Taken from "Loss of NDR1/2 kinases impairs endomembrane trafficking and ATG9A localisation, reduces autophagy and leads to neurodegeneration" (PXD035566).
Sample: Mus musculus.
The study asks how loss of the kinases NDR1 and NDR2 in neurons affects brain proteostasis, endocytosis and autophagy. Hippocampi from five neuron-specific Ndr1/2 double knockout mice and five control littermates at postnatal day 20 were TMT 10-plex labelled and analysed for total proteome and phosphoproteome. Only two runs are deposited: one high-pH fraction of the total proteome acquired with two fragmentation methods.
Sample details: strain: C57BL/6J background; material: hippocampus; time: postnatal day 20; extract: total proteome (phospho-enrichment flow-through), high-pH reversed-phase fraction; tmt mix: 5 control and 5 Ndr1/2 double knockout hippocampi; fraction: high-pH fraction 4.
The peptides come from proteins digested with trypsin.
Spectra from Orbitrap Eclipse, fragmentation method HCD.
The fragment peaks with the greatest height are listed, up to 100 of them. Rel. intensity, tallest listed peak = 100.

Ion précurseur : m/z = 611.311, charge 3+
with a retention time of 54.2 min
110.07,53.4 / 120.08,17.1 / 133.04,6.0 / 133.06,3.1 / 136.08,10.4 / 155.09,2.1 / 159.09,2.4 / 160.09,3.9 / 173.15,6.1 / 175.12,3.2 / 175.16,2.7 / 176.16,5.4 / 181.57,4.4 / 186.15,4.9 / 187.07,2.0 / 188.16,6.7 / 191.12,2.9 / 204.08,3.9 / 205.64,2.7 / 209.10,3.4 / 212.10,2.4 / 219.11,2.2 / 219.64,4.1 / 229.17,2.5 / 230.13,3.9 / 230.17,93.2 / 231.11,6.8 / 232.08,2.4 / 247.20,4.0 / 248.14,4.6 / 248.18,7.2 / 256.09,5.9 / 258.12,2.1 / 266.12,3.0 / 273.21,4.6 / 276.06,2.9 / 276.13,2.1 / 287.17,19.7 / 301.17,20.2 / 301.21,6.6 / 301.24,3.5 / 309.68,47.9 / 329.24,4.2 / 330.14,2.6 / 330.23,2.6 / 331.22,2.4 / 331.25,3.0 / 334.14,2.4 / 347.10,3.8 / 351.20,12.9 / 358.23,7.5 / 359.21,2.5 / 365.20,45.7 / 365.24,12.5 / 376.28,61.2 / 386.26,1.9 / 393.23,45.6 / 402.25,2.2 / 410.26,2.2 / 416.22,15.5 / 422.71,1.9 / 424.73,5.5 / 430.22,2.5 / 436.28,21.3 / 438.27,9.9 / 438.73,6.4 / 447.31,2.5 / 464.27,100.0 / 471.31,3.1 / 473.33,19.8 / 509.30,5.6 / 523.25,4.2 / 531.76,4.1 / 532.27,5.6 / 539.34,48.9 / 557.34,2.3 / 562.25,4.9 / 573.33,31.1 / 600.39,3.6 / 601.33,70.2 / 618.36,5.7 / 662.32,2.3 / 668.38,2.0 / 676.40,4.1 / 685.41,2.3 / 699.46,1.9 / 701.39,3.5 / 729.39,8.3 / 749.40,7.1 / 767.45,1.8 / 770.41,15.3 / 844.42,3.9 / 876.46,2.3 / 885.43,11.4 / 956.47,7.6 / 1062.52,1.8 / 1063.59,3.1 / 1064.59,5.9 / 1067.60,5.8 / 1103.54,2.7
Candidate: (tmt)-YAHQFADC(cam)AYK(tmt), probability 99%
Mods: a TMT 6/10/11-plex tag on the N-terminus, carbamidomethylation on C8 and a TMT 6/10/11-plex tag on K11
Molecular formula: C78[13C]8H124N18[15N]2O22S
Explained intensity: 69%
Bonds covered: 9 of 10
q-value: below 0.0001
Organism: Mus musculus
Order taken from the database: C8-A9
Peak labels: 110.07 H immonium, 120.08 F immonium, 133.04 C(cam) immonium, 136.08 Y immonium, 187.07 internal-AD, 191.12 internal-FA-CO, 204.08 internal-C(cam)A-CO, 209.10 internal-AH, 219.11 internal-FA, 230.17 whole tag, 232.08 internal-C(cam)A, 248.14 internal-QF-CO, 266.12 internal-HQ, 276.06 internal-DC(cam), 276.13 internal-QF, 301.17 b3++, 334.14 internal-FAD, 347.10 internal-ADC(cam), 365.20 b4++, 365.24 a1, 376.28 y1, 393.23 b1, 430.22 b5-NH3++, 436.28 a2, 438.73 b5++, 464.27 b2, 523.25 b7-NH3++, 531.76 b7++, 539.34 y2, 573.33 a3, 601.33 b3, 701.39 a4, 729.39 b4, 770.41 y4, 876.46 b5, 885.43 y5, 956.47 y6, 1062.52 b7, 1103.54 y7